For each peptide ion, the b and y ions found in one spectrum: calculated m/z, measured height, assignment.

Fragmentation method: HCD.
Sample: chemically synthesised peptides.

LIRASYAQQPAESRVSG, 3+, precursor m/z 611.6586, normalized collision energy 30
- 163.0713|2 y2
- 227.1754|1 b2
- 352.7081|2 b6++
- 383.2765|2 b3
- 388.2267|6 b7++
- 401.7063|37 y8++
- 418.2408|1 y4
- 452.2560|13 b8++
- 454.3136|1 b4
- 465.7356|1 y9++
- 505.2729|12 y5
- 516.2853|6 b9++
- 541.3456|4 b5
- 564.8116|1 b10++
- 634.3155|12 y6
- 704.4090|19 b6
- 705.3526|12 y7
- 775.4461|30 b7
- 786.4181|2 b14++
- 802.4053|100 y8
- 803.9003|1 y15++
- 835.9523|1 b15++
- 903.5047|25 b8
- 930.4639|7 y9
- 1031.5632|15 b9
- 1058.5225|1 y10

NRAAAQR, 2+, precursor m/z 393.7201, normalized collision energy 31
- 175.1190|100 y1
- 271.1513|19 b2
- 336.6986|15 y6++
- 374.2146|17 y3
- 413.2256|28 b4
- 445.2518|30 y4
- 484.2627|60 b5
- 516.2889|94 y5
- 612.3212|55 b6

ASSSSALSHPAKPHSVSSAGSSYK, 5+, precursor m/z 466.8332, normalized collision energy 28
- 147.1128|17 y1
- 159.0764|47 b2
- 199.1077|4 y3++
- 242.6237|13 y4++
- 271.1345|9 y5++
- 306.6530|5 y6++
- 310.1761|17 y2
- 397.2082|40 y3
- 484.2402|31 y4
- 501.5914|6 y15+++
- 515.5987|4 b16+++
- 541.2617|100 y5
- 547.2778|6 y16+++
- 576.2885|7 y17+++
- 612.2988|13 y6
- 613.9831|8 y18+++
- 637.6622|12 y19+++
- 666.6729|33 y20+++
- 695.6835|19 y21+++
- 699.3308|7 y7
- 751.8835|14 y15++
- 772.8944|11 b16++
- 786.3629|8 y8
- 816.4105|6 b17++

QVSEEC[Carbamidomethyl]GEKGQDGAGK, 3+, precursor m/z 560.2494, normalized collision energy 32
- 147.1128|6 y1
- 204.1343|10 y2
- 228.1343|5 b2
- 332.1928|13 y4
- 380.7010|6 y8++
- 447.2198|4 y5
- 473.7331|10 y10++
- 553.7484|28 y11++
- 618.2697|33 y12++
- 632.2998|14 y7
- 682.7910|19 y13++
- 726.3070|100 y14++
- 760.3948|6 y8
- 766.8177|3 b15++
- 775.8412|9 y15++
- 946.4589|5 y10

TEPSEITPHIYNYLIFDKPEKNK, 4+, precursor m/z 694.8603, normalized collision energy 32
- 147.1128|11 y1
- 231.0975|100 b2
- 261.1557|21 y2
- 308.1767|2 y5++
- 372.2242|18 y6++
- 389.2507|12 y3
- 415.1823|4 b4
- 429.7376|2 y7++
- 503.2718|13 y8++
- 518.2933|3 y4
- 559.8138|9 y9++
- 615.3461|50 y5
- 616.3559|18 y10++
- 641.3439|11 y15+++
- 673.6948|14 y16+++
- 697.8876|2 y11++
- 707.3774|6 y17+++
- 743.4410|23 y6
- 745.0720|3 y18+++
- 754.9090|5 y12++
- 788.0862|6 y19+++
- 817.0969|20 y20+++
- 836.4407|15 y13++
- 849.4478|27 y21+++
- 858.4680|18 y7
- 877.4427|2 b22+++
- 886.4487|1 b15++
- 892.9827|8 y14++
- 961.5121|10 y15++
- 1005.5364|33 y8
- 1010.0386|35 y16++
- 1060.5624|11 y17++
- 1117.1044|3 y18++
- 1118.6205|19 y9
- 1181.6257|3 y19++
- 1225.1417|7 y20++
- 1231.7045|5 y10
- 1315.6605|7 b22++
- 1394.7678|2 y11
- 1508.8108|3 y12
- 1671.8740|3 y13

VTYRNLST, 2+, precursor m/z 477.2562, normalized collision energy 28
- 120.0655|31 y1
- 201.1234|34 b2
- 207.0975|18 y2
- 317.6690|2 b5++
- 374.2110|3 b6++
- 417.7271|3 b7++
- 434.2245|2 y4
- 520.2878|5 b4
- 590.3256|12 y5
- 634.3307|36 b5
- 747.4148|35 b6
- 753.3890|100 y6
- 834.4468|24 b7
- 854.4366|69 y7

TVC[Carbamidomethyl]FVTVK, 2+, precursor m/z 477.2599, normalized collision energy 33
- 147.1128|22 y1
- 201.1234|47 b2
- 246.1812|8 y2
- 347.2289|28 y3
- 361.1540|5 b3
- 377.2018|14 y6++
- 426.7360|5 y7++
- 446.2973|15 y4
- 508.2224|13 b4
- 593.3657|22 y5
- 607.2908|3 b5
- 753.3964|100 y6
- 852.4648|4 y7

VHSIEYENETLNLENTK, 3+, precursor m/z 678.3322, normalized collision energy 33
- 147.1128|12 y1
- 237.1346|60 b2
- 248.1605|14 y2
- 324.1666|18 b3
- 362.2034|33 y3
- 416.2322|3 y7++
- 429.7032|3 b7++
- 437.2507|10 b4
- 486.7247|6 b8++
- 491.2460|44 y4
- 551.2460|7 b9++
- 566.2933|50 b5
- 604.3301|44 y5
- 718.3730|100 y6
- 729.3566|41 b6
- 831.4570|49 y7
- 858.3992|41 b7
- 932.5048|41 y8
- 972.4421|29 b8
- 1061.5474|7 y9
- 1101.4847|15 b9
- 1202.5323|8 b10

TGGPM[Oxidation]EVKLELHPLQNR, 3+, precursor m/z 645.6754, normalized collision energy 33
- 159.0764|7 b2
- 175.1190|18 y1
- 216.0979|3 b3
- 313.1506|3 b4
- 314.1823|18 y5++
- 382.7117|4 y6++
- 417.2205|7 y3
- 439.2538|4 y7++
- 465.2417|2 b9++
- 530.3045|8 y4
- 560.3171|4 y9++
- 624.3646|18 y10++
- 627.3573|100 y5
- 654.8345|4 b12++
- 673.8988|7 y11++
- 738.4201|6 y12++
- 764.4162|13 y6
- 860.4642|5 y14++
- 877.5002|5 y7
- 917.4857|3 y16++
- 1006.5428|4 y8
- 1119.6270|5 y9
- 1171.6028|3 b11

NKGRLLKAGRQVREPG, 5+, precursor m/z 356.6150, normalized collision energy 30
- 173.0921|31 y2
- 228.6375|5 b4++
- 243.1452|1 b2
- 285.1795|3 b5++
- 323.8457|1 y9+++
- 341.7216|6 b6++
- 366.5440|2 y10+++
- 405.7690|2 b7++
- 408.2545|7 b11+++
- 421.2356|2 y7++
- 449.7463|40 y8++
- 456.2677|4 b4
- 458.2358|10 y4
- 485.2649|100 y9++
- 493.9671|3 y13+++
- 512.9742|37 y14+++
- 549.3123|25 y10++
- 557.3042|5 y5
- 605.8544|6 y11++
- 662.3964|3 y12++
- 685.3628|5 y6

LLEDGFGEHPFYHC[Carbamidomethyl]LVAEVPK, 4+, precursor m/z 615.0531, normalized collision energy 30
- 147.1128|9 y1
- 227.1754|71 b2
- 244.1656|99 y2
- 272.1605|1 y5++
- 343.2340|14 y3
- 356.2180|6 b3
- 458.2520|6 y8++
- 471.2449|1 b4
- 472.2766|3 y4
- 487.2516|2 y12+++
- 526.7815|9 y9++
- 532.9379|3 y13+++
- 543.3137|13 y5
- 594.9592|11 y15+++
- 608.3132|3 y10++
- 642.3821|19 y6
- 643.9821|7 y16+++
- 662.9892|38 y17+++
- 681.8474|2 y11++
- 701.3315|45 y18+++
- 730.3738|41 y12++
- 738.6823|100 b19+++
- 744.3457|81 y19+++
- 755.4662|15 y7
- 782.0404|31 y20+++
- 798.9032|13 y13++
- 863.4245|4 y14++
- 891.9352|26 y15++
- 915.4968|16 y8
- 965.4694|6 y16++
- 993.9802|13 y17++
- 1051.4937|18 y18++
- 1459.7402|3 y12